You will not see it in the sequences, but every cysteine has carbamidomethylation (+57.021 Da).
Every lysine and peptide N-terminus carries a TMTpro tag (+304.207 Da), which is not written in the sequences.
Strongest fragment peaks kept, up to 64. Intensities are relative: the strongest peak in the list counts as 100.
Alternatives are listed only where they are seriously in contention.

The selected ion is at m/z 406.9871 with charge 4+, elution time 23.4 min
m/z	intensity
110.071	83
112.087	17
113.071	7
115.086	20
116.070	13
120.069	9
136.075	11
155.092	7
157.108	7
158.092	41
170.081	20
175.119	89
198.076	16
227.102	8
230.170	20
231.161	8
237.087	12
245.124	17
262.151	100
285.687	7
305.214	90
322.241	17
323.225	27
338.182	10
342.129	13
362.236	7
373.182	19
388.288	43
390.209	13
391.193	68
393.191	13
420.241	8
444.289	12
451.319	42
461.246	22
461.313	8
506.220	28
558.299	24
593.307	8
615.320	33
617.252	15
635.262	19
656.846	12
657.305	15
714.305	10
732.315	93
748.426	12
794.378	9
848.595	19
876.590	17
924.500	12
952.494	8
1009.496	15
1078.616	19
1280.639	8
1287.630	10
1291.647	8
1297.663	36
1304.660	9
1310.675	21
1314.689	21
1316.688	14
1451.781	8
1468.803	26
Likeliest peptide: RKPEDESR
Est. probability: 99%
Alternative assignments: -
Modifications: only the fixed ones | Formula: C56[13C]14H119N17[15N]4O22 | Precursor mass error: +0.2 ppm | Backbone bonds with an ion: 7 of 7 | Source protein: Centromere protein S (Cenps, Q9D084) | Taxon: Mus musculus | Measured neutral mass: 1623.919 Da | Order not shown by the fragments: none
Labelled peaks:
110.071	83	unassigned
112.087	17	imm(R-NH3)
113.071	7	unassigned
115.086	20	unassigned
116.070	13	unassigned
120.069	9	unassigned
136.075	11	unassigned
155.092	7	unassigned
157.108	7	y1-H2O+
158.092	41	y1-NH3+
170.081	20	unassigned
175.119	89	y1+
198.076	16	unassigned
227.102	8	unassigned
230.170	20	unassigned
231.161	8	b1++
237.087	12	unassigned
245.124	17	y2-NH3+
262.151	100	y2+
285.687	7	unassigned
305.214	90	tag ion
322.241	17	unassigned
323.225	27	unassigned
338.182	10	unassigned
342.129	13	internal PED
362.236	7	unassigned
373.182	19	y3-H2O+
388.288	43	unassigned
390.209	13	unassigned
391.193	68	y3+
393.191	13	unassigned
420.241	8	unassigned
444.289	12	unassigned
451.319	42	unassigned
461.246	22	unassigned
461.313	8	b1+
506.220	28	y4+
558.299	24	unassigned
593.307	8	unassigned
615.320	33	unassigned
617.252	15	y5-H2O+
635.262	19	y5+
656.846	12	unassigned
657.305	15	unassigned
714.305	10	y6-H2O+
732.315	93	y6+
748.426	12	unassigned
794.378	9	unassigned
848.595	19	unassigned
876.590	17	b2-NH3+
924.500	12	unassigned
952.494	8	unassigned
1009.496	15	unassigned
1078.616	19	unassigned
1280.639	8	unassigned
1287.630	10	unassigned
1291.647	8	unassigned
1297.663	36	unassigned
1304.660	9	unassigned
1310.675	21	unassigned
1314.689	21	unassigned
1316.688	14	unassigned
1451.781	8	unassigned
1468.803	26	unassigned

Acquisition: The sample analysed here came from Mus musculus. Recorded for this sample: material: chondrocytes; extract: total protein (unenriched); fraction: 03. Proteins were cut into peptides with trypsin. Note that the instrument was Orbitrap Fusion Lumos.